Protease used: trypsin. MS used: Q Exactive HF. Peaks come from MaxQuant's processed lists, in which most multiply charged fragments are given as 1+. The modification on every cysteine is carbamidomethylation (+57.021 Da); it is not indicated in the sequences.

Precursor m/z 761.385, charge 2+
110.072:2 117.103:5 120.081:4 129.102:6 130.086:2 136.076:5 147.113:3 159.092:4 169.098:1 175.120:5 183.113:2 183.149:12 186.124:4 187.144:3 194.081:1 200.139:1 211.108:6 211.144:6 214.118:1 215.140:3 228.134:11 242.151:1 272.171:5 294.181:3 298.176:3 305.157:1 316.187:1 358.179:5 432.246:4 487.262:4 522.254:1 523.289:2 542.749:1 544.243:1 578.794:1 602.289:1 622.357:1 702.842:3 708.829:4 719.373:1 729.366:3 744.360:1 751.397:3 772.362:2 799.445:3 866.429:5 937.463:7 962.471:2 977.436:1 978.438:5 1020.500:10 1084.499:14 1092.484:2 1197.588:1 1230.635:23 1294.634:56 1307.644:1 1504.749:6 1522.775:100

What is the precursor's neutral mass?
Applying (m/z − 1.00728) × 2 yields 1520.755 Da.

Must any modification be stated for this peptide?
Yes, it bears oxidation on M5.

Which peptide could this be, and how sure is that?
#1 VQPIM(+15.99)ADEVQTFK (prob. 99%)

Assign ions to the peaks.
120.081 imm(F), 129.102 y1-H2O, 130.086 y1-NH3, 147.113 y1, 200.139 a2, 211.108 b2-NH3, 228.134 b2, 294.181 y2, 358.179 int. PIM(+15.99), 523.289 y4, 542.749 y9^2, 544.243 int. PIM(+15.99)AD, 622.357 y5, 702.842 y12-H2O^2, 751.397 y6, 866.429 y7, 937.463 y8, 1020.500 y9-CH4SO, 1084.499 y9, 1197.588 y10, 1230.635 y11-CH4SO, 1294.634 y11

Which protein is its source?
Cytoskeleton assembly control protein SLA2 (SMACR_05400, A0A8S8ZMF4), residues 58 to 70.

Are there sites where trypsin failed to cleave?
No missed sites.

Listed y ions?
y1, y2, y4, y5, y6, y7, y8, y9, y10 and y11.

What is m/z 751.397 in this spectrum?
It is y6 at m/z 751.397: the last 6 residues (EVQTFK), charge 1+.